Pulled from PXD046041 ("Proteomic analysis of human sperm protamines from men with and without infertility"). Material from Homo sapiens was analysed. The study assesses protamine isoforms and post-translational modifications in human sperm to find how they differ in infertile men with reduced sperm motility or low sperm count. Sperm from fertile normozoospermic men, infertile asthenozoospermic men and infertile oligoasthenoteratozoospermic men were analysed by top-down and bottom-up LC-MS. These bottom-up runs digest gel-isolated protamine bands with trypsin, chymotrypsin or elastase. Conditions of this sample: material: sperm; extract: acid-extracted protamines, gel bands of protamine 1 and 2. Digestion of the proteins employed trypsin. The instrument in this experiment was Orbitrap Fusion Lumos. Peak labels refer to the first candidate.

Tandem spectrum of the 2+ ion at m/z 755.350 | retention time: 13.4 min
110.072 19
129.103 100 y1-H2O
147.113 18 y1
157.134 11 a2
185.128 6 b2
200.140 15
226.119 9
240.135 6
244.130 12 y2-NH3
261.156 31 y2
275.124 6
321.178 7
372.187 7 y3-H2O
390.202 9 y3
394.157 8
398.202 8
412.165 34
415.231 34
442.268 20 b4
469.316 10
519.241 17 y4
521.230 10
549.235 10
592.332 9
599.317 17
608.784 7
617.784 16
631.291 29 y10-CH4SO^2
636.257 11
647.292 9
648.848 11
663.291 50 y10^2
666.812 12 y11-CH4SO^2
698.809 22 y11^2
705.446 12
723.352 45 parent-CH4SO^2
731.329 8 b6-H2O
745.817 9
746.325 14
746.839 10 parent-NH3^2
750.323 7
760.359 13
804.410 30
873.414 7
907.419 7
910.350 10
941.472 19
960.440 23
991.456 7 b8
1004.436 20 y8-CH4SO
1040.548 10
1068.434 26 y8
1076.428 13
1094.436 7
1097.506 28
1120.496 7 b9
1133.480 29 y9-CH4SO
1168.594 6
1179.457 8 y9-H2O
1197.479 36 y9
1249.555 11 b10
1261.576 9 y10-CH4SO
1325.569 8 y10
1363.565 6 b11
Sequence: LAKEC(+57.02)M(+15.99)LQ(+0.98)EENK
How sure: 0.95
Modifications: carbamidomethylation on C5, oxidation on M6 and deamidation on Q8 | Elemental formula: C61H104N16O24S2 | Calculated monoisotopic mass: 1508.6851 Da | Intensity explained: 55% | Bonds covered: 8 of 11 | From protein: Protein chibby homolog 2 (CBY2, Q8NA61) | Order taken from the database: C5-Q8